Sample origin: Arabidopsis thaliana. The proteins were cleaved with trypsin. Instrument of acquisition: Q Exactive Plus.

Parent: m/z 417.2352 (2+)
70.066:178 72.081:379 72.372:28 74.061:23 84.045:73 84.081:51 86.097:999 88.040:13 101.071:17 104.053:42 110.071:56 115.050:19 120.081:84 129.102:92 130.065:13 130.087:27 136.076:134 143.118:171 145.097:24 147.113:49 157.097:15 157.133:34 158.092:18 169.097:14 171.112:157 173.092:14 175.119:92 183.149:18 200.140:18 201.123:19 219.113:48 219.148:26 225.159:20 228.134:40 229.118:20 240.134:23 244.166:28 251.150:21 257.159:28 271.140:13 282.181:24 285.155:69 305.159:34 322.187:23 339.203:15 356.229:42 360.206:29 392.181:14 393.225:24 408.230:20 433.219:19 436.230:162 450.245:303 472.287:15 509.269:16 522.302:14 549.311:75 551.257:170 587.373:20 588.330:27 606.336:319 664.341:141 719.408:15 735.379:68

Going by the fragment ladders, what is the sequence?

A precursor at m/z 417.2352 with charge 2+ means a neutral mass of 832.456 Da.

The y-ion series, read from the C-terminus, with a start of 19.018 (water plus a proton):
y1 175.119: +156.101 = R
y2 322.187: +147.068 = F
y3 393.225: +71.038 = A
y4 450.245: +57.020 = G
y5 549.311: +99.066 = V
y6 606.336: +57.025 = G
End of the y ladder to MH+: 227.13 = perhaps A + R, or L/I + N, or Q + V (order unknown)

b ladder, starting at 1.007 for a proton, read from the N-terminus:
b(n) 115.050: +114.043 = maybe N, or G + G
b(n) 228.134: +113.084 = L/I
b(n) 285.155: +57.021 = G

These steps get as far as [gap 114.043]LGVGAFR, leaving the gaps open. Any L could be I.

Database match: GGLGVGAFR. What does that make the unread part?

GG weighs 114.043, for the gap of 114.043.
The peptide's calculated mass is 832.456 Da.

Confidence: 0.99
Fragment annotation: 175.12 is y(1), 322.19 is y(2), 393.23 is y(3), 450.25 is y(4), 549.31 is y(5), 606.34 is y(6), 115.05 is b(2), 228.13 is b(3), 285.16 is b(4), 158.09 is y(1)-17, 305.16 is y(2)-17, 433.22 is y(4)-17, 200.14 is a(3), 257.16 is a(4), 408.23 is p-18^2, 129.10 is int GV-28, 143.12 is int GL-28, 157.10 is int GV, 171.11 is int GL, 219.11 is int AF, 72.08 is imm V, 86.10 is imm L/I, 120.08 is imm F